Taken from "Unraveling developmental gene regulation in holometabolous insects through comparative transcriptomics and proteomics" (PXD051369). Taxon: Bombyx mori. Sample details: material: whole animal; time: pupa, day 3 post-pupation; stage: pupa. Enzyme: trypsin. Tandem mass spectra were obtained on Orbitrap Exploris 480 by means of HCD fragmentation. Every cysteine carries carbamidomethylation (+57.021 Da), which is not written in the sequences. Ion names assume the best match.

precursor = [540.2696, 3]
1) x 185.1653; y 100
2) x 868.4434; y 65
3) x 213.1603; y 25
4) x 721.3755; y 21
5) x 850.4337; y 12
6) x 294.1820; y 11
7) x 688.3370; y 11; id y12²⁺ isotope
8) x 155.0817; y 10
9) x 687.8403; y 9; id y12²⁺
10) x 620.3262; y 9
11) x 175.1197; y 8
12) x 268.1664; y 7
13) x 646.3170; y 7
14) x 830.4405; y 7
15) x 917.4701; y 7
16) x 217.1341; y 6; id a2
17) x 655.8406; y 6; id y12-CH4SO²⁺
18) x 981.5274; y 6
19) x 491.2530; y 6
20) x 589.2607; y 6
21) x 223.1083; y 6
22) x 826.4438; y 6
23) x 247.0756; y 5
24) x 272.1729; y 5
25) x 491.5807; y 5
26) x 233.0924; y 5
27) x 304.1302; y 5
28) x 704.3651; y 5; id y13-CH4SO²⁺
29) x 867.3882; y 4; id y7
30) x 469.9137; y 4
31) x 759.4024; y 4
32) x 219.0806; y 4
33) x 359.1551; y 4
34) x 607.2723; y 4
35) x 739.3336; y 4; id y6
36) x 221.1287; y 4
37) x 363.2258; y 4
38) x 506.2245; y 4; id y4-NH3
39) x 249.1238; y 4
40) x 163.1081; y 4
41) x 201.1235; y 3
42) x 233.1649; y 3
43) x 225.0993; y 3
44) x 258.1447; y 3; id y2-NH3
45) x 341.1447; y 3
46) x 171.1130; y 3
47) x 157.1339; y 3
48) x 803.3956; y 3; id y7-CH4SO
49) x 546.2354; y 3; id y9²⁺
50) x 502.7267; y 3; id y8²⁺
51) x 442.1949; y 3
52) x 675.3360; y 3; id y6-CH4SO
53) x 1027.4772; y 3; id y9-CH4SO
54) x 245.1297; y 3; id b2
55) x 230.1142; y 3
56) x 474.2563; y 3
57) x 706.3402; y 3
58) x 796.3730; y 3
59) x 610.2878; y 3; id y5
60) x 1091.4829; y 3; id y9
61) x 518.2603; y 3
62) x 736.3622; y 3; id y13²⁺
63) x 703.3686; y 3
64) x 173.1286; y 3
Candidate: FPGLLSHQESM(ox)TQK (90%)
Formula: C70H111N19O23S | Calculated mass: 1617.7821 Da | Mass error: +3.0 ppm | Intensity explained: 16% | Bond coverage: 7 of 13 | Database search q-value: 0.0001 | Protein match: Large ribosomal subunit protein uL1 (RpL10A, Q5UAS9) | Residues: 134-147 | Taxon: Bombyx mori | Neutral mass: 1617.787 Da